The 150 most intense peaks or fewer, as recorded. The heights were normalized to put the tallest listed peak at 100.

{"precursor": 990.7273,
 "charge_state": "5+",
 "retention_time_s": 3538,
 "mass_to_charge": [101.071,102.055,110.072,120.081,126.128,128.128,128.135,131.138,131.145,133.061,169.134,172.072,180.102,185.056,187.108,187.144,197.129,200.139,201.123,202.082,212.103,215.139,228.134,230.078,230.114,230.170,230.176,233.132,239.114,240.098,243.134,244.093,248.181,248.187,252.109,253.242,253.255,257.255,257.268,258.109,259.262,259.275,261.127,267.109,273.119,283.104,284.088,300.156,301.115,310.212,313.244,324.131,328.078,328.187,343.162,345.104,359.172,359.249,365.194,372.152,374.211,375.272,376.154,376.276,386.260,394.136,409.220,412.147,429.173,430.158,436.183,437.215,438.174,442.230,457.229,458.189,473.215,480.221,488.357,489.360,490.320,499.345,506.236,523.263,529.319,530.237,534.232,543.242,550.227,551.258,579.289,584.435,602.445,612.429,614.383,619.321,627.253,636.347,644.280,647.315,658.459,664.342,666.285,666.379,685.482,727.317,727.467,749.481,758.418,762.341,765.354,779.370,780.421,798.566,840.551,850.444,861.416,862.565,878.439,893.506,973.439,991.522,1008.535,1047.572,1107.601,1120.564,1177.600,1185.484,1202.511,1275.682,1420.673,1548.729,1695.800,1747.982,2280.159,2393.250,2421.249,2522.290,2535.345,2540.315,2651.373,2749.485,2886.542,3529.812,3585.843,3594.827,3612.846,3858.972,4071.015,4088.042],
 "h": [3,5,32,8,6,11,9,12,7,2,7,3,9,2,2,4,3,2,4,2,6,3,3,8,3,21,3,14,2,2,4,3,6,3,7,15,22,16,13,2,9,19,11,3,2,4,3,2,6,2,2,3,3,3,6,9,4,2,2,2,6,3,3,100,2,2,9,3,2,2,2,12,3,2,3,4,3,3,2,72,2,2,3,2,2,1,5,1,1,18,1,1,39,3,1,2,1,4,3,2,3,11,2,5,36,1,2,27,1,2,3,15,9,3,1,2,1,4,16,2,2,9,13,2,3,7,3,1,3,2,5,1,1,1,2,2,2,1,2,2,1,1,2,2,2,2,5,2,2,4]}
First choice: LGEHNIDVLEGNEQFINAAK[+229.1629]IITHPNFNGNTLDNDIM[+15.9949]LIK[+229.1629] (prob. 0.90)
PTMs: a TMT 6/10/11-plex tag on K20, oxidation on M37 and a TMT 6/10/11-plex tag on K40
Formula: C213[13C]8H352N56[15N]2O68S
Mass error: +4.1 ppm
Backbone bonds with an ion: 20 of 39
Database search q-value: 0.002
Protein match: Trypsin (P00761)
Precursor neutral mass: 4948.600 Da
Labelled peaks: 101.071: imm Q | 102.055: imm E | 110.072: imm H | 120.081: imm F | 126.128: reporter ion | 128.128: reporter ion | 128.135: reporter ion | 131.138: reporter ion | 131.145: reporter ion | 172.072: GN internal | 187.144: IT-CO internal | 197.129: IT-H2O internal | 200.139: NI-CO internal | 202.082: DN-CO internal | 212.103: PN internal | 215.139: IT internal | 228.134: NI internal | 230.078: DN internal | 230.114: EQ-CO internal | 230.170: tag ion | 233.132: IM[+15.9949]-CO internal | 239.114: TH internal | 240.098: EQ-H2O internal | 243.134: LE internal | 244.093: NE internal | 252.109: HN internal | 258.109: EQ internal | 261.127: IM[+15.9949] internal | 267.109: EH internal | 273.119: GNT internal | 283.104: EGN-H2O internal | 300.156: b3 | 301.115: EGN internal | 324.131: GEH internal | 328.187: IDV internal | 343.162: NID internal | 345.104: DND internal | 359.172: PNF internal | 359.249: y1-NH3 | 365.194: HNI internal | 372.152: NEQ internal | 374.211: IM[+15.9949]L internal | 376.154: DIM[+15.9949] internal | 376.276: y1 | 409.220: a4 | 429.173: GNEQ internal | 430.158: EGNE internal | 437.215: b4 | 438.174: GEHN internal | 442.230: NIDV internal | 457.229: DVLE internal | 458.189: LDND internal | 473.215: PNFN internal | 480.221: HNID internal | 489.360: y2 | 523.263: a5 | 530.237: PNFNG internal | 534.232: b5-NH3 | 551.258: b5 | 584.435: y3-H2O | 602.445: y3 | 614.383: NAAK[+229.1629] internal | 636.347: a6 | 644.280: PNFNGN internal | 647.315: b6-NH3 | 664.342: b6 | 685.482: y4-CH4SO | 749.481: y4 | 762.341: b7-NH3 | 779.370: b7 | 798.566: y5-CH4SO | 850.444: a8 | 861.416: b8-NH3 | 862.565: y5 | 878.439: b8 | 1120.564: b10 | 1420.673: b13 | 1548.729: b14 | 1695.800: b15 | 2535.345: b21 | 2749.485: b23 | 2886.542: b24 | 3529.812: b30 | 3612.846: b31-H2O | 3858.972: b33 | 4071.015: b35-NH3 | 4088.042: b35

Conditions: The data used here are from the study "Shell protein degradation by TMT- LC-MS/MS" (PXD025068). Sample from Spondylus gaederopus. Experimental condition: material: shell powder; extract: intracrystalline proteins, acid-soluble and acid-insoluble matrix combined; treatment: artificial ageing by heating at 110 °C; tmt channels: heating times 0, 1, 2, 4, 8, 16, 24, 48, 96, 240 h plus blank. The protease used was trypsin. MS used: Q Exactive HF.